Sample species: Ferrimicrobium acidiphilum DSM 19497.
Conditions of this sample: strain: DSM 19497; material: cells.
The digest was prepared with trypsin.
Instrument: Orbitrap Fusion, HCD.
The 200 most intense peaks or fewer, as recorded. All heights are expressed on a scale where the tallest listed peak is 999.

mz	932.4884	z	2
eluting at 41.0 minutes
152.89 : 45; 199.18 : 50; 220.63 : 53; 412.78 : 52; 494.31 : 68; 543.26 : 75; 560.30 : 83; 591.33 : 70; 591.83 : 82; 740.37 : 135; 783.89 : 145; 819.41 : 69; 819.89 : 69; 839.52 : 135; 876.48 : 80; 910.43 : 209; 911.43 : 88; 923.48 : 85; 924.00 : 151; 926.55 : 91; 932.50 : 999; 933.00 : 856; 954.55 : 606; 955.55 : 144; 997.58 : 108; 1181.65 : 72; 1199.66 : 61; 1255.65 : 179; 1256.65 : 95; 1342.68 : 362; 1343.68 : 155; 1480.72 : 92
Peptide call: LLASHSDADPLALWAQR (confidence 0.90)
Mods: none | Monoisotopic mass: 1862.9639 Da | Mass error: -0.9 ppm | Explained intensity: 78% | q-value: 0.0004 | Neutral mass: 1862.962 Da
Explained peaks: 199.18 [a2] | 560.30 [y4] | 591.33 [b6-18] | 740.37 [y13^2] | 783.89 [y14^2] | 819.41 [y15^2] | 910.43 [b9] | 911.43 [b9 M+1] | 923.48 [precursor-18^2] | 932.50 [precursor^2] | 933.00 [precursor^2 M+1] | 954.55 [y8] | 955.55 [y8 M+1] | 1255.65 [y11] | 1256.65 [y11 M+1] | 1342.68 [y12] | 1343.68 [y12 M+1]